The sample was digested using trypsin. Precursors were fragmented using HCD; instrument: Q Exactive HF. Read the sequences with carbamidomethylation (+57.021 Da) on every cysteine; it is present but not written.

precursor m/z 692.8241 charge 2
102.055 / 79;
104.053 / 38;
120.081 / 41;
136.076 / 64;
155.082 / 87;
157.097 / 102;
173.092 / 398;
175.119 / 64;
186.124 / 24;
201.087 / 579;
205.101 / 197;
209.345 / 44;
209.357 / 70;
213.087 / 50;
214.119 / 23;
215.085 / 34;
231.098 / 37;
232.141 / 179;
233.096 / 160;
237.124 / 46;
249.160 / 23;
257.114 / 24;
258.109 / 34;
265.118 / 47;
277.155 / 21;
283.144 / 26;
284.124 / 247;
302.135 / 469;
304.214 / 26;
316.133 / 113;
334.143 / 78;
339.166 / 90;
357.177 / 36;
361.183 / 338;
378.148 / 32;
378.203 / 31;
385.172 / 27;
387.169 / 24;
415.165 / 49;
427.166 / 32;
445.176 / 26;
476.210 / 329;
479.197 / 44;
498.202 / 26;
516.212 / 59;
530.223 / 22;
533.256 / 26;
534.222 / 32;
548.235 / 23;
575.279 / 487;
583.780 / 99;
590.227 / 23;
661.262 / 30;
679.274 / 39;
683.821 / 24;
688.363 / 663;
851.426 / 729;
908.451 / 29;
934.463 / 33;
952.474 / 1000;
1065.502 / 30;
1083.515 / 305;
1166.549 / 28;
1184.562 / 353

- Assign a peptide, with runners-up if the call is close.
  AETMTYLVDEGR
Confidence in the match: 99%

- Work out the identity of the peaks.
  952.474 -> y8, 851.426 -> y7, 688.363 -> y6, 201.087 -> b2, 575.279 -> y5, 302.135 -> b3, 173.092 -> a2, 1184.562 -> y10, 361.183 -> y3, 476.210 -> y4, 1083.515 -> y9, 284.124 -> b3-H2O, 205.101 -> internal TM-CO, 232.141 -> y2, 233.096 -> internal TM, 316.133 -> internal TMT-H2O, 583.780 -> y10-H2O 2+, 102.055 -> Imm-E, 334.143 -> internal TMT, 175.119 -> y1, 136.076 -> Imm-Y, 516.212 -> b5-H2O, 213.087 -> internal ET-H2O, 415.165 -> b4-H2O, 265.118 -> internal TY, 237.124 -> internal TY-CO, 679.274 -> b6-H2O, 104.053 -> Imm-M, 231.098 -> internal ET, 215.085 -> internal TM-H2O, 934.463 -> y8-H2O, 534.222 -> b5, 378.203 -> internal TYL, 1065.502 -> y9-H2O, 1166.549 -> y10-H2O, 533.256 -> y9-H2O 2+, 683.821 -> prec-H2O 2+, 249.160 -> internal YL-CO, 277.155 -> internal YL

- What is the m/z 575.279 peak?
  m/z 575.279 is assigned as y5, that is, the last 5 residues (VDEGR), charge 1+.

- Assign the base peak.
  m/z 952.474 is identified as y8, representing the last 8 residues (TYLVDEGR), charge 1+.